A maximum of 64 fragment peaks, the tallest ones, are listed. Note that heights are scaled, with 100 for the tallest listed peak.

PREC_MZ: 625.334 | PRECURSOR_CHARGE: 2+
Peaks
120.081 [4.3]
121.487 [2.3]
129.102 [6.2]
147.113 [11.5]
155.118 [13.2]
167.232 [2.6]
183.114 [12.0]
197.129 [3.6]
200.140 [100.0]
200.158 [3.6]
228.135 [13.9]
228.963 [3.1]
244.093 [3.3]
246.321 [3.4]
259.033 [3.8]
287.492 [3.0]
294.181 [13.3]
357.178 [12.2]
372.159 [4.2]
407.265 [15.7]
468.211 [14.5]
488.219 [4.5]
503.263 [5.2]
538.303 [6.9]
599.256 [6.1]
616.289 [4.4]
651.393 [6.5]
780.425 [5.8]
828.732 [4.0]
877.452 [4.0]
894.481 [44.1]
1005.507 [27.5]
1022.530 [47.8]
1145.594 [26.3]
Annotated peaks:
* 147.113 = y1
* 294.181 = y2
* 407.265 = y3
* 538.303 = y4
* 651.393 = y5
* 780.425 = y6
* 894.481 = y7
* 1022.530 = y8
* 228.135 = b2
* 129.102 = y1-H2O
* 877.452 = y7-NH3
* 1005.507 = y8-NH3
* 503.263 = y8-NH3²⁺
* 200.140 = a2
* 244.093 = internal-NE
* 357.178 = internal-NEL
* 488.219 = internal-NELM
* 120.081 = imm F
Peptide candidates:
1. NIQNELMIFK (99%)
Theoretical neutral mass: 1248.6536 Da
Matched intensity: 75%
Bonds covered: 8 of 9
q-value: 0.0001
Organism: Trichoplusia ni

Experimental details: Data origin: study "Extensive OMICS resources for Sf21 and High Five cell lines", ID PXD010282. Organisms in this study: Spodoptera frugiperda and Trichoplusia ni. Conditions of this sample: strain: High Five; material: cells; extract: tryptic peptides, high pH reversed-phase prefractionated; method: MaxQuant Andromeda peak list, HCD FTMS. Proteins were cut into peptides with trypsin. Fragment m/z values are singly charged equivalents where a charge could be assigned, and as recorded otherwise.